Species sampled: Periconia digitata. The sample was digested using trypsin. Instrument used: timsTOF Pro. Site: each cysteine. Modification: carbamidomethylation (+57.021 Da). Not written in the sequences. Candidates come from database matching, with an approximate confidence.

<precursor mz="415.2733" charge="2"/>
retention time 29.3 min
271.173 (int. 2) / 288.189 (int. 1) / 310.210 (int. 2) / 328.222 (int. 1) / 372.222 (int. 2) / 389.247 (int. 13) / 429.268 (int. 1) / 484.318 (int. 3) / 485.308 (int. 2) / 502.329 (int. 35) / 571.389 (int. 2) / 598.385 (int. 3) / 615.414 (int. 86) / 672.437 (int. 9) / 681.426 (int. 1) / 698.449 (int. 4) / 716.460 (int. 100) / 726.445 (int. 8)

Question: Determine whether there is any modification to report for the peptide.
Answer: Nope.

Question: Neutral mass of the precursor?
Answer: The neutral mass is 828.532 Da, from (m/z − 1.00728) × 2.

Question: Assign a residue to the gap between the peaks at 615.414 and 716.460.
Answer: Gap: 101.046 | Match: threonine (T) | Residue mass: 101.048

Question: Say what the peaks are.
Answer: [(271.173, "y2-NH3+"), (310.210, "b3-H2O+"), (328.222, "b3+"), (372.222, "y3-NH3+"), (389.247, "y3+"), (429.268, "TLLT internal"), (484.318, "y4-H2O+"), (485.308, "y4-NH3+"), (502.329, "y4+"), (598.385, "y5-NH3+"), (615.414, "y5+"), (698.449, "y6-H2O+"), (716.460, "y6+")]

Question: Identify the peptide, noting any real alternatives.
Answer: ITLLTIR (firm)